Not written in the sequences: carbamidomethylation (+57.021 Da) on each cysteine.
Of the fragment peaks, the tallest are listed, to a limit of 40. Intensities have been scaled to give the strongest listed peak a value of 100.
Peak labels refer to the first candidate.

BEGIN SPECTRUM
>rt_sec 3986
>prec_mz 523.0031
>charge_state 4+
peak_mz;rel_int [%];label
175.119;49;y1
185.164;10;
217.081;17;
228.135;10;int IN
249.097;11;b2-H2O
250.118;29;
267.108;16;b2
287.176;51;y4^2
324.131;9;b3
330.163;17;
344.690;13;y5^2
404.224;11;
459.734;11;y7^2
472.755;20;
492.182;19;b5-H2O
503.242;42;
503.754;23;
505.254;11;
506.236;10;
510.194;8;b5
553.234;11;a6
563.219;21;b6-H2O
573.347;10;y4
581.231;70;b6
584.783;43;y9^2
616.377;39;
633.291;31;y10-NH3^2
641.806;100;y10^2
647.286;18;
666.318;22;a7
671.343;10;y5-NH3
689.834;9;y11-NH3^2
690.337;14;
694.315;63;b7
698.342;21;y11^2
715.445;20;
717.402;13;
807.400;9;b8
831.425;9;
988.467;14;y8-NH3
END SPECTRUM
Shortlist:
1. EHGADALINYSTEDLRER 99%
Mods: none
Molecular formula: C87H137N27O33
Calculated monoisotopic mass: 2087.9872 Da
Error: -1.9 ppm
Intensity explained: 67%
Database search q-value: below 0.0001
Source protein: NADPH:quinone oxidoreductase (Rmet_2119, Q1LLH8)
Residues: 219-236

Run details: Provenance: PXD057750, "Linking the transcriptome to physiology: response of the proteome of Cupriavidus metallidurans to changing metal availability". The biological material was derived from Cupriavidus metallidurans CH34. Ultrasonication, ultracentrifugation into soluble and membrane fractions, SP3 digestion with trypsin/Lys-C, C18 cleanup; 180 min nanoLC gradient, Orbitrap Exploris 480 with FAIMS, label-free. Experimental condition: medium: Tris-buffered mineral salt medium with sodium gluconate. Enzymatic digestion was performed using trypsin. Instrument: Orbitrap Exploris 480, HCD.